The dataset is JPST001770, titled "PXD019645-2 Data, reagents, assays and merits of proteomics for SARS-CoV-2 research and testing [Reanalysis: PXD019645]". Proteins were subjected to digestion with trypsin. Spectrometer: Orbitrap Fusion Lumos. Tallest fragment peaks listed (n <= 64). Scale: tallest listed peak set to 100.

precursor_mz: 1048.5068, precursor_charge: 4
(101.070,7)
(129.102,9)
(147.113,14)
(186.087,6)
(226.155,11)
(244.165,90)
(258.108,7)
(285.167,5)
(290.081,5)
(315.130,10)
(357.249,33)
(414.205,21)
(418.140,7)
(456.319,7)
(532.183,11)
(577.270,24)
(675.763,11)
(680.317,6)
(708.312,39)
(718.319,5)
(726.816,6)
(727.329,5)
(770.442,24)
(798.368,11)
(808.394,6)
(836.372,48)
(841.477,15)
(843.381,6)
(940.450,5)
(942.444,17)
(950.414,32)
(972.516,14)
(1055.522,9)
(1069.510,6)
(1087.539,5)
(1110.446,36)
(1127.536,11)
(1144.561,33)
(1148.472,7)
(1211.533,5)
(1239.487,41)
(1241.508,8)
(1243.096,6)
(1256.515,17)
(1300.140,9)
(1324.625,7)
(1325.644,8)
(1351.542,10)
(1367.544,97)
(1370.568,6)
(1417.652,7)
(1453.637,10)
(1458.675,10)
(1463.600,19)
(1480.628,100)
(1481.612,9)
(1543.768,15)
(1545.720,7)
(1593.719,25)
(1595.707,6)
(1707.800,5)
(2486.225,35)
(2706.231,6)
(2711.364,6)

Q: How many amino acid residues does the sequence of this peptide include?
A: It has 37 residues.

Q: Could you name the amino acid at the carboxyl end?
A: Lysine, i.e. K.

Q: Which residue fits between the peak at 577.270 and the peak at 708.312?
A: Subtraction gives 131.042, which matches the residue mass of methionine (M) (131.040).

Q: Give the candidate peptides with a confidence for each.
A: RQEYMQNC(+57.02)EQLLLGSSQAFQHVGQTLGDMAGQEVLPK, 99%

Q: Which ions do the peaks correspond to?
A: 1480.628 -> b11, 1367.544 -> b10, 244.165 -> y2, 836.372 -> b6, 1239.487 -> b9, 708.312 -> b5, 1110.446 -> b8, 357.249 -> y3, 1144.561 -> y11, 950.414 -> b7, 1593.719 -> b12, 577.270 -> b4, 770.442 -> y7, 414.205 -> b3, 1463.600 -> b11-NH3, 1543.768 -> y15, 841.477 -> y8, 147.113 -> y1, 972.516 -> y9, 1127.536 -> y11-NH3, 532.183 -> int. QNC(+57.02)E, 226.155 -> y2-H2O, 675.763 -> b10-NH3++, 1458.675 -> b25-H2O++, 315.130 -> int. GQE, 129.102 -> y1-H2O, 258.108 -> int. QE, 101.070 -> immonium Q, 418.140 -> int. C(+57.02)EQ, 456.319 -> y4, 1324.625 -> b22++, 2711.364 -> y26, 680.317 -> a5, 186.087 -> int. GQ, 1243.096 -> y24++, 1087.539 -> y10, 285.167 -> b2, 290.081 -> int. C(+57.02)E

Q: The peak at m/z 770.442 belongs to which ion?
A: The peak at m/z 770.442 is y7: the last 7 residues (GQEVLPK), charge 1+.

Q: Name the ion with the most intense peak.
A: What appears at m/z 1480.628 is b11, namely the first 11 residues (RQEYMQNCEQL), charge 1+.

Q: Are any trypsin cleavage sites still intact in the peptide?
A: Uncut after R1; total 1.

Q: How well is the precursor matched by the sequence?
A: Calculation gives m/z 1048.5069, hence an error of -0.1 ppm.